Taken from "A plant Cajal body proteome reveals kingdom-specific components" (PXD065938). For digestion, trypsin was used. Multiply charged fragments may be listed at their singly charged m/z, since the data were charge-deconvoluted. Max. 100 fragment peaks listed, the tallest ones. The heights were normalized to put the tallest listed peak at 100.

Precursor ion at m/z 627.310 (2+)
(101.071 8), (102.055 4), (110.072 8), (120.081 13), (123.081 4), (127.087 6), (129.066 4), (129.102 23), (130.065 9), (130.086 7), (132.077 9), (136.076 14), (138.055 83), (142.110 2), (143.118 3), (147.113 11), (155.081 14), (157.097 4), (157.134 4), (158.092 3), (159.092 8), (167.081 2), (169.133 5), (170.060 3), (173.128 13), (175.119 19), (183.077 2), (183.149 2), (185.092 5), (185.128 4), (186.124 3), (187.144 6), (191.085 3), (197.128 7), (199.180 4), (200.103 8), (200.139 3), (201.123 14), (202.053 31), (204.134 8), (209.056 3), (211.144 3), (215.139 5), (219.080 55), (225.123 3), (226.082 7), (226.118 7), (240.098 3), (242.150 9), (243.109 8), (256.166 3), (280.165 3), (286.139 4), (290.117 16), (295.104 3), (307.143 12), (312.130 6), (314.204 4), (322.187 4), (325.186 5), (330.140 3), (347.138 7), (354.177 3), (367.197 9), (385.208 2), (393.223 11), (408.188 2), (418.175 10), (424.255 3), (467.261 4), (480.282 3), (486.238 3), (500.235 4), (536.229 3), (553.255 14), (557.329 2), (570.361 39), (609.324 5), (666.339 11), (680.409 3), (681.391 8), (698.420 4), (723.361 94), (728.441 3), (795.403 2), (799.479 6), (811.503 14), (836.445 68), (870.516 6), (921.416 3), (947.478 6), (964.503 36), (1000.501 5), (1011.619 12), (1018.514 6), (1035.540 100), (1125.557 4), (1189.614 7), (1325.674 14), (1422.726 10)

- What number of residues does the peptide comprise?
  Peptide length = 11 residues.

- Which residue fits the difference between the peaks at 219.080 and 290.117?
  The match is alanine (A): gap 71.037, residue mass 71.037.

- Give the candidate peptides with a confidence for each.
  1) AM[+15.9949]AQLGLC[+57.0215]AFR (confident)

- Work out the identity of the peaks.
  1035.540 y9, 723.361 y6, 836.445 y7, 219.080 b2, 964.503 y8, 175.119 y1, 290.117 b3, 553.255 y4, 155.081 b2-CH4SO, 120.081 immonium F, 666.339 y5, 393.223 y3, 418.175 b4, 242.150 internal QL, 101.071 immonium Q, 200.103 internal AQ, 226.118 b3-CH4SO, 347.138 internal M[+15.9949]AQ, 1018.514 y9-NH3, 947.478 y8-NH3, 322.187 y2, 467.261 b5-CH4SO, 354.177 b4-CH4SO, 158.092 y1-NH3, 536.229 y4-NH3, 191.085 a2

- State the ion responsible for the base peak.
  m/z: 1035.540 | Ion: y9 | Description: the last 9 residues (AQLGLCAFR), charge 1+

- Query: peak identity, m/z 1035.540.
  m/z 1035.540 is y9: the last 9 residues (AQLGLCAFR), charge 1+.

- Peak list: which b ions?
  b2, b3 and b4.

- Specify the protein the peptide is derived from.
  Eukaryotic translation initiation factor 3 subunit C (LOC104216595, A0A1U7VST9, Nicotiana sylvestris), residues 560 to 570; it is shared, with other genes numbering 7.